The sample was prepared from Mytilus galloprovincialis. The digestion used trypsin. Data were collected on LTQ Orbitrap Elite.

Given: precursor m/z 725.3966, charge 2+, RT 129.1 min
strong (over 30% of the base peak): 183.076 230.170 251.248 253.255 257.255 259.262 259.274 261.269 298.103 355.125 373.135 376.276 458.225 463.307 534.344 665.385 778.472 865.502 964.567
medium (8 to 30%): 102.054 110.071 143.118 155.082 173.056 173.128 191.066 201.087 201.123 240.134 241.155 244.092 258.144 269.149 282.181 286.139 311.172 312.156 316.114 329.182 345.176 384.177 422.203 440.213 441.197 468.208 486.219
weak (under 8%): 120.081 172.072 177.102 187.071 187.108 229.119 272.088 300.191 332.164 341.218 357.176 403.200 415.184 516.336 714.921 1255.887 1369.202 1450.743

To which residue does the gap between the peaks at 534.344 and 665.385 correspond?
The gap comes to 131.041. The residue that fits is methionine (M), residue mass 131.040.

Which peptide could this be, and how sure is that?
EADGIVSLMASK(+229.16) - confident

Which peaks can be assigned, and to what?
376.276: y1
463.307: y2
534.344: y3
665.385: y4
778.472: y5
865.502: y6
964.567: y7
201.087: b2
316.114: b3
373.135: b4
486.219: b5
516.336: y3-H2O
183.076: b2-H2O
298.103: b3-H2O
355.125: b4-H2O
468.208: b5-H2O
102.054: a1
458.225: a5
173.056: internal DG
173.128: internal SL-CO
187.071: internal AD
187.108: internal VS
201.123: internal SL
244.092: internal ADG
282.181: internal IVS-H2O
286.139: internal DGI
300.191: internal IVS
332.164: internal SLM
357.176: internal ADGI
403.200: internal SLMA
230.170: whole tag

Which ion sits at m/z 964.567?
The peak at m/z 964.567 comes from y7, that is, the last 7 residues (VSLMASK), charge 1+.